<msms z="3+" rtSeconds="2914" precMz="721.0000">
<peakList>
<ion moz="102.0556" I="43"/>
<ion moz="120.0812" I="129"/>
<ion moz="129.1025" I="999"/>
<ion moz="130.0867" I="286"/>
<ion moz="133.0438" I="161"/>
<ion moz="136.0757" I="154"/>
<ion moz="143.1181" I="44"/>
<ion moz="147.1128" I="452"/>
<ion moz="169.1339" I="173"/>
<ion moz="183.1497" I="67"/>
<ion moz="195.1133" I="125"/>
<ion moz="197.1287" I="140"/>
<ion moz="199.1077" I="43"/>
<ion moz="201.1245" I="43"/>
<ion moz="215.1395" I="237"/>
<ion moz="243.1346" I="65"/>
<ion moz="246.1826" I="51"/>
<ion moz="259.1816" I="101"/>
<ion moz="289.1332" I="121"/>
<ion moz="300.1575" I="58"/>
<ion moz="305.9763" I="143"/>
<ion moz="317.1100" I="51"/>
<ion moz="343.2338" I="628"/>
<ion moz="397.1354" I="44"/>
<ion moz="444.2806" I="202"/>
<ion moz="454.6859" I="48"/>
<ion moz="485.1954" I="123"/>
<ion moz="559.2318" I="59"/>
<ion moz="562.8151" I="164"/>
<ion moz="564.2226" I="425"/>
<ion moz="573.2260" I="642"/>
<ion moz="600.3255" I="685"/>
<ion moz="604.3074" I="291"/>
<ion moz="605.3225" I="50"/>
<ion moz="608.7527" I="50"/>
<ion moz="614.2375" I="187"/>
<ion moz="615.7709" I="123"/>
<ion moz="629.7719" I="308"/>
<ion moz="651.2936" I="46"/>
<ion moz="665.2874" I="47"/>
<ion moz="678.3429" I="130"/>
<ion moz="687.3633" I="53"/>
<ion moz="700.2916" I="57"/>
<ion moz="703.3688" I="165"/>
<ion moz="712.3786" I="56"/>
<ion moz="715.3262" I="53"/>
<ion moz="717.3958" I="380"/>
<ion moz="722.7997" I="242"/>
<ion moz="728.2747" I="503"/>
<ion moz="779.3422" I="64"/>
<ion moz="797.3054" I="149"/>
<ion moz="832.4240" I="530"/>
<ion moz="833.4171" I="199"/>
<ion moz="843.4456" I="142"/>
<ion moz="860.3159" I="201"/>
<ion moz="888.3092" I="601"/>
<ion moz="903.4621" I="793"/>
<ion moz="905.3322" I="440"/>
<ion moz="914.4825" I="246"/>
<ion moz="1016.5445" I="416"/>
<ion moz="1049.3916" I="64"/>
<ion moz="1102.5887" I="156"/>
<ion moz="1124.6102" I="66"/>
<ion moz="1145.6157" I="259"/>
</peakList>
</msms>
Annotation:
* 147.1128 = y1
* 246.1826 = y2
* 343.2338 = y3
* 444.2806 = y4
* 604.3074 = y5
* 717.3958 = y6
* 832.4240 = y7
* 903.4621 = y8
* 1016.5445 = y9
* 485.1954 = b4
* 614.2375 = b5
* 728.2747 = b6
* 888.3092 = b7
* 573.2260 = b9++
* 629.7719 = b10++
* 665.2874 = b11++
* 722.7997 = b12++
* 779.3422 = b13++
* 129.1025 = y1-H2O
* 130.0867 = y1-NH3
* 564.2226 = b9-H2O++
* 133.0438 = a1
* 860.3159 = a7
* 715.3262 = parent-NH3+++
* 169.1339 = int(PV-CO)
* 197.1287 = int(PV)
* 199.1077 = int(TP)
* 215.1395 = int(EL-CO)
* 243.1346 = int(EL)
* 289.1332 = int(C(cam)K)
* 300.1575 = int(LAD)
* 102.0556 = immonium E
Call: C(cam)AN(-nh3)RENC(cam)KELADIC(cam)TPVK
ID confidence: fair
Alternatives: C(cam)ANREN(-nh3)C(cam)KELADIC(cam)TPVK (speculative)
These differ only in where the modification sits.
Observed mass: 2159.978 Da

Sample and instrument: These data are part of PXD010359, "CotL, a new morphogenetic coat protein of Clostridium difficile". Source species: Clostridioides difficile 630. Experimental condition: strain: 630; material: spores; extract: total spore proteins, urea 8 M. Digest: trypsin. Spectra were recorded on Q Exactive HF using HCD fragmentation.